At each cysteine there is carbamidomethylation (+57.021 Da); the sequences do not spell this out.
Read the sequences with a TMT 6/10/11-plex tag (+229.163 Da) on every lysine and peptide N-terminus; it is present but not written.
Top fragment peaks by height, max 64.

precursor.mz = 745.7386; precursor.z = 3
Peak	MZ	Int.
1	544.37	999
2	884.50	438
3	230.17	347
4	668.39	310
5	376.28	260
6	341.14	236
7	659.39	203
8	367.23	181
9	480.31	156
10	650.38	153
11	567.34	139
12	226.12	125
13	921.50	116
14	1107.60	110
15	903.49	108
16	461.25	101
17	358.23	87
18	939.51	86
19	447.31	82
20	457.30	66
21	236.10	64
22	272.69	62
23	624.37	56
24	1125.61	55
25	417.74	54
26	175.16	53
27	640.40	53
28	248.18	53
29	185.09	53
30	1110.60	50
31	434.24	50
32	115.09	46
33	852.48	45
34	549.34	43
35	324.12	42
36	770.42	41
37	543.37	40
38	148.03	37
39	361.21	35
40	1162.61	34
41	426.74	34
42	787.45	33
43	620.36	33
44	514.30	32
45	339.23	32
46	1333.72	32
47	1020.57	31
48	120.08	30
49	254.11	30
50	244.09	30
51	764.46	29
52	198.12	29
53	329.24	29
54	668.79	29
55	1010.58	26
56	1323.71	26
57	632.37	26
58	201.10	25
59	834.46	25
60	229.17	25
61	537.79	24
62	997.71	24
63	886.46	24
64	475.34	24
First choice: HLSTPSSVSPEPQDPAK
Confidence: 0.99
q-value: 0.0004; Measured neutral mass: 2234.194 Da; Stretches of unproven order: P5-S6, V8-S9, P10-E11
Peak identities:
- int PS, 185.09
- int PQ-CO, 198.12
- int PQ, 226.12
- cleaved tag, 230.17
- int QD, 244.09
- y3 2+, 272.69
- a1, 339.23
- int PQD, 341.14
- b1, 367.23
- y1, 376.28
- b6-H2O 2+, 417.74
- b6 2+, 426.74
- y6-NH3 2+, 434.24
- y2, 447.31
- b7-H2O 2+, 461.25
- b2, 480.31
- y3, 544.37
- b3-H2O, 549.34
- b3, 567.34
- a4, 640.40
- b4-H2O, 650.38
- y4, 659.39
- b4, 668.39
- y5-NH3, 770.42
- y5, 787.45
- b6-H2O, 834.46
- b6, 852.48
- y6, 884.50
- b7-H2O, 921.50
- b7, 939.51
- b8-H2O, 1020.57
- b9-H2O, 1107.60
- y8, 1110.60
- b9, 1125.61

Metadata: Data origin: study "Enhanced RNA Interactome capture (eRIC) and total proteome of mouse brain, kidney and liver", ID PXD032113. Species: Mus musculus. Sample details: strain: C57BL/6J; genotype: wild type. The protease used was trypsin. Instrument = Orbitrap Fusion Lumos.